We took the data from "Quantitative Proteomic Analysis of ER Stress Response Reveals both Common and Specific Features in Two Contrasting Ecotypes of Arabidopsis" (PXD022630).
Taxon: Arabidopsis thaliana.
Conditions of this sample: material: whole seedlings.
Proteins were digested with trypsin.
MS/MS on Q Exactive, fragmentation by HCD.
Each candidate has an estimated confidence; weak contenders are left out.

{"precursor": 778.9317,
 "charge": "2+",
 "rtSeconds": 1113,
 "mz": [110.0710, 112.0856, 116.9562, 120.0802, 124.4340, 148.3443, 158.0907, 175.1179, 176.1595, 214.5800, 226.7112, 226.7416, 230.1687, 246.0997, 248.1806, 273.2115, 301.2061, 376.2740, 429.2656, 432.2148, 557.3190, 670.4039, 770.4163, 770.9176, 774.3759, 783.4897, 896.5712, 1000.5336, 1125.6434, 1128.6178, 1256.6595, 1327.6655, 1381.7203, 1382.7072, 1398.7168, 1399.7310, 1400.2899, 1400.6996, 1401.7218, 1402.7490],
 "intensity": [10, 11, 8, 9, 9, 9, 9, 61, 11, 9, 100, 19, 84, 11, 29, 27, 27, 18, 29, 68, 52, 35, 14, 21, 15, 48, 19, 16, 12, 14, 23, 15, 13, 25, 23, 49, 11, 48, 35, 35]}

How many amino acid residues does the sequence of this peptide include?
It has 11 residues.

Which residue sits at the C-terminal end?
That is arginine (R).

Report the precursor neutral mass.
A neutral mass of 1555.849 Da follows from (m/z − 1.00728) × 2.

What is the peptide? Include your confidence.
[+229.1629]-AQQLLLNDQER
Conf.: 0.99

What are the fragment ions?
175.12 → y1 +R
432.21 → y3 +QE
774.38 → y6 +LND
1000.53 → y8 +LL
1128.62 → y9 +Q
1256.66 → y10 +Q
301.21 → b1 +[+229.1629]-A
429.27 → b2 +Q
557.32 → b3 +Q
670.40 → b4 +L
783.49 → b5 +L
896.57 → b6 +L
1125.64 → b8 +ND
158.09 → y1-NH3
273.21 → a1
770.42 → parent-NH3^2+
112.09 → Imm-R-NH3
230.17 → tag ion
770.92 → parent-NH3^2+ isotope

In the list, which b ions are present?
b1, b2, b3, b4, b5, b6 and b8.

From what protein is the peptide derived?
Chaperone DnaJ-domain superfamily protein (At5g22080, Q9C580), residues 85 to 95.